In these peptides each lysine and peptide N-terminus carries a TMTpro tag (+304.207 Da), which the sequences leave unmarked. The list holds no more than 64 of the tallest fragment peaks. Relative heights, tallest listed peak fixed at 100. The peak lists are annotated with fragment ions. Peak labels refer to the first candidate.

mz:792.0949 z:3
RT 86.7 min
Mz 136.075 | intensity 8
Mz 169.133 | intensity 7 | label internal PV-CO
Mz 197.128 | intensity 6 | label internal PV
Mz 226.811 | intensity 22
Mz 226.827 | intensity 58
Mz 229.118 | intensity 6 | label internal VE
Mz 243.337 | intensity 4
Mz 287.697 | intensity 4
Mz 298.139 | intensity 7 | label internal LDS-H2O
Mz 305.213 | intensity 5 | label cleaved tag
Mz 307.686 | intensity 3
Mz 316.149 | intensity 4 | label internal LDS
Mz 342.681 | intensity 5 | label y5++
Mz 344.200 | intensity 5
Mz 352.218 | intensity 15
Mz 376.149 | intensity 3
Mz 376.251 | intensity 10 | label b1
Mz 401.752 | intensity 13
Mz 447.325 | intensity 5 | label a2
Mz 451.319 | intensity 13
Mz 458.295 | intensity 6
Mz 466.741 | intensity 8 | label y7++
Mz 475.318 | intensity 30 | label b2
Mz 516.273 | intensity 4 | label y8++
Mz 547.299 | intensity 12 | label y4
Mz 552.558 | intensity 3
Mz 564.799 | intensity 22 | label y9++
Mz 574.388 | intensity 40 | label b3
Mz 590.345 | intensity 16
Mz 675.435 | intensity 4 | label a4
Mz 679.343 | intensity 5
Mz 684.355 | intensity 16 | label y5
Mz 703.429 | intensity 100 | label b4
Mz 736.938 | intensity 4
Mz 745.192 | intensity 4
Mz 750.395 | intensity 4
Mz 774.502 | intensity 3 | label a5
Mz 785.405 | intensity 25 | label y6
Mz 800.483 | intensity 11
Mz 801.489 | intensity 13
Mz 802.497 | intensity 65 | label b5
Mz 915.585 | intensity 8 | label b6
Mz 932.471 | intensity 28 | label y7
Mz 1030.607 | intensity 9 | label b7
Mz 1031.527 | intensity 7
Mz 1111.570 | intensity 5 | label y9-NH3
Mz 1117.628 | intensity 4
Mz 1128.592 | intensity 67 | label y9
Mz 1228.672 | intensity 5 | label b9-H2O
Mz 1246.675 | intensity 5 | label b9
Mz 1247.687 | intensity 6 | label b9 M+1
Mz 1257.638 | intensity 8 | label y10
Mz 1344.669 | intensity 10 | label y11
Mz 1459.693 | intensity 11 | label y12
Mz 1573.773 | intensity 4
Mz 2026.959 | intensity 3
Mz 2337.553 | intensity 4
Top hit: AVVEVLDSEPVFTHSVWR
Confidence: confident, 99%
Competing matches: none
PTMs: only the fixed ones
Theoretical neutral mass: 2373.2653 Da
Error: -1.0 ppm
Matched intensity: 70%
Bond coverage: 14 of 17
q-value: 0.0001
Precursor neutral mass: 2373.263 Da
Order taken from the database: S15-R18

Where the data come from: The peptides result from digestion with trypsin. Instrument = Orbitrap Fusion Lumos.